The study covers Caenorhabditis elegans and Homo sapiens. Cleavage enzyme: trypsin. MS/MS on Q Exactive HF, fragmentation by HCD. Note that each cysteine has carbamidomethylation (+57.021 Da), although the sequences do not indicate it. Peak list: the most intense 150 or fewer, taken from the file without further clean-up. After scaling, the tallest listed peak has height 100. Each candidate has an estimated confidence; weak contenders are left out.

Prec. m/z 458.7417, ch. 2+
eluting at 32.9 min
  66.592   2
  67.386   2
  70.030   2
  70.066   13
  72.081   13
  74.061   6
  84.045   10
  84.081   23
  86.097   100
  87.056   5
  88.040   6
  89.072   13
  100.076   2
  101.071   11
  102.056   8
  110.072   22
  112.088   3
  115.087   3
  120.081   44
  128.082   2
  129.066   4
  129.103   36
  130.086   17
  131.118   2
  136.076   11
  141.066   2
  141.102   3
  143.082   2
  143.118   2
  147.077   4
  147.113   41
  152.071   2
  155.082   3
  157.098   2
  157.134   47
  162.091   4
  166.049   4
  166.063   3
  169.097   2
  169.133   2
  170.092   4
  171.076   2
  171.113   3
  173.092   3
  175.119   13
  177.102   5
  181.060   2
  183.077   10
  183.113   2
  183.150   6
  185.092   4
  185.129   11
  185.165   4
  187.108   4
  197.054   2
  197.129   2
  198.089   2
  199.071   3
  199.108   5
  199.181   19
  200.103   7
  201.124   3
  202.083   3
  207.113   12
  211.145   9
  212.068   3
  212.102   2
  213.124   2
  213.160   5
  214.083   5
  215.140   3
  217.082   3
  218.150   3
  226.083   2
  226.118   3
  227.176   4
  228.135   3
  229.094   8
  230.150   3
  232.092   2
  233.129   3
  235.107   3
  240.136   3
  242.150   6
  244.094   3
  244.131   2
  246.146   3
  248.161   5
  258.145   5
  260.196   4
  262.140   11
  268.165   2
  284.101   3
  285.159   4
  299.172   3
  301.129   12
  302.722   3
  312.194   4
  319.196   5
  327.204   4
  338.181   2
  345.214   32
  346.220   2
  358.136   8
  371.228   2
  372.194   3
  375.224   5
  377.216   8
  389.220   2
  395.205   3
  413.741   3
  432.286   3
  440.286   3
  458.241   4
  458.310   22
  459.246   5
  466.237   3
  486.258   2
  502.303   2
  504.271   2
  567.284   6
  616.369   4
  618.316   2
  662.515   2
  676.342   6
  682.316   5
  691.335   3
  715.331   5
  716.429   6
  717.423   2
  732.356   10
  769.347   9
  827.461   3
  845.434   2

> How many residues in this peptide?
It contains 8 residues.

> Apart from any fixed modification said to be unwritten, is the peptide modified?
No reportable modification.

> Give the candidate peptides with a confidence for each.
1. ALNNELDK 99%

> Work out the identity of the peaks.
86.097 [immonium L/I]; 157.134 [a2]; 147.113 [y1]; 129.103 [y1-H2O]; 84.081 [immonium K-NH3]; 130.086 [y1-NH3]; 185.129 [b2]; 262.140 [y2]; 732.356 [y6]; 84.045 [immonium E-H2O]; 358.136 [internal NNE]; 102.056 [immonium E]; 88.040 [immonium D]; 375.224 [y3]; 87.056 [immonium N]; 715.331 [y6-NH3]; 395.205 [b4-H2O]; 299.172 [b3]; 845.434 [y7]; 244.131 [y2-H2O]; 618.316 [y5]; 504.271 [y4]; 486.258 [y4-H2O]

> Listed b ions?
b2 and b3.